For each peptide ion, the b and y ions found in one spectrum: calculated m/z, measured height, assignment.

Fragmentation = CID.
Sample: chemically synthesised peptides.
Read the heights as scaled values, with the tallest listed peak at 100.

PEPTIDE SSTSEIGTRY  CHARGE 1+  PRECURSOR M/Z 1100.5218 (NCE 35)
338.182	4	y2
363.151	1	b4
439.230	4	y3
492.194	7	b5
496.251	9	y4
605.278	7	b6
609.336	100	y5
662.299	3	b7
738.378	7	y6
763.347	4	b8
825.410	14	y7
919.448	88	b9
926.458	14	y8
1013.490	6	y9

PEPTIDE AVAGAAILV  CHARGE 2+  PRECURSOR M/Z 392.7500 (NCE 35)
118.086	14	y1
171.113	7	b2
231.170	10	y2
242.150	1	b3
299.171	4	b4
344.254	5	y3
370.208	38	b5
415.292	6	y4
441.246	6	b6
486.329	6	y5
543.350	1	y6
554.330	21	b7
614.387	10	y7
667.414	100	b8

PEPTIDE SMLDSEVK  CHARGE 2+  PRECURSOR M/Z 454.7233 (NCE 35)
147.113	1	y1
219.080	28	b2
246.181	3	y2
289.145	1	y5^2
332.164	6	b3
345.687	2	y6^2
375.224	1	y3
411.207	3	y7^2
447.191	2	b4
462.256	3	y4
534.223	1	b5
577.283	23	y5
663.265	2	b6
690.367	100	y6
762.334	2	b7
821.407	1	y7

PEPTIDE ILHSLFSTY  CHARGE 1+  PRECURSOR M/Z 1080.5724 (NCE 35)
364.234	9	b3
370.161	1	y3
451.266	11	b4
517.229	1	y4
564.350	33	b5
630.313	1	y5
711.419	100	b6
717.345	2	y6
798.451	37	b7
854.404	44	y7
899.499	59	b8
967.488	2	y8

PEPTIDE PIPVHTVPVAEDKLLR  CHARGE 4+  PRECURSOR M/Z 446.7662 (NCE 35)
175.119	5	y1
177.132	1	y4^3
201.147	5	y3^2
211.144	54	b2
215.475	3	y5^3
258.489	2	y6^3
265.195	13	y4^2
272.666	13	b5^2
282.168	1	y7^3
288.203	9	y2
308.197	2	b3
315.191	2	y8^3
322.708	70	y5^2
323.190	70	b6^2
347.541	11	y9^3
372.724	14	b7^2
380.564	5	y10^3
387.229	4	y6^2
401.287	17	y3
407.265	6	b4
414.247	7	y11^3
421.250	5	b8^2
459.933	46	y12^3
461.926	3	b13^3
470.784	3	b9^2
472.282	4	y8^2
492.956	6	y13^3
499.621	3	b14^3
506.303	7	b10^2
520.809	100	y9^2
529.382	13	y4
537.315	5	b15^3
544.324	8	b5
563.002	24	y15^3
570.343	37	y10^2
570.824	37	b11^2
620.867	42	y11^2
628.338	5	b12^2
644.409	4	y5
645.372	3	b6
689.396	24	y12^2
692.385	2	b13^2
738.930	2	y13^2
744.440	5	b7
773.452	3	y6
805.469	1	b15^2
841.493	1	b8
843.999	1	y15^2
844.489	4	y7
940.561	1	b9
943.557	1	y8
1011.599	1	b10
1040.610	1	y9
1139.678	1	y10
1240.726	1	y11
1255.668	1	b12

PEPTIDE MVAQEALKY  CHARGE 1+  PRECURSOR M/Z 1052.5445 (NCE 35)
302.153	1	b3
310.176	1	y2
423.260	4	y3
430.212	6	b4
494.297	11	y4
559.254	13	b5
623.340	13	y5
630.292	47	b6
743.376	100	b7
751.398	8	y6
822.436	27	y7
871.471	29	b8
921.504	2	y8